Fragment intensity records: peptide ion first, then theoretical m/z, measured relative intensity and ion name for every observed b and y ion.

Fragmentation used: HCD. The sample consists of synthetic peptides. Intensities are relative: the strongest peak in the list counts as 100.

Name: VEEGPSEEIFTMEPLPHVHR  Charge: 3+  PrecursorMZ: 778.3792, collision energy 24
229.118 64 b2
358.161 16 b3
415.182 12 b4
645.358 16 y5
682.351 22 y11²⁺
803.414 40 y13²⁺
855.495 27 y7
867.935 13 y14²⁺
959.978 52 y16²⁺
984.537 11 y8
988.488 57 y17²⁺
1053.010 100 y18²⁺
1117.505 14 b10
1117.531 14 y19²⁺

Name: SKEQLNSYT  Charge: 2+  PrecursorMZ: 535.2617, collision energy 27
120.066 100 y1
216.134 32 b2
283.129 39 y2
345.177 12 b3
350.685 4 b6²⁺
370.161 7 y3
394.201 26 b7²⁺
473.235 17 b4
475.733 4 b8²⁺
484.204 8 y4
586.320 32 b5
597.288 5 y5
700.362 23 b6
725.346 3 y6
787.394 75 b7
854.389 2 y7
950.458 46 b8

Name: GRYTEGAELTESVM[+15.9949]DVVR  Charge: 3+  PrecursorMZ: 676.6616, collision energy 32
175.119 16 y1
214.130 2 b2
274.187 7 y2
318.163 2 y5²⁺
367.697 4 y6²⁺
368.175 2 b7²⁺
373.256 11 y3
432.696 5 b8²⁺
478.241 3 b4
488.283 13 y4
489.238 2 b9²⁺
539.762 9 b10²⁺
607.283 9 b5
635.318 31 y5
664.305 10 b6
734.387 19 y6
735.342 31 b7
821.419 45 y7
864.385 100 b8
950.461 31 y8
977.469 28 b9
1051.509 28 y9
1078.516 7 b10
1164.593 4 y10
1207.559 5 b11
1294.591 2 b12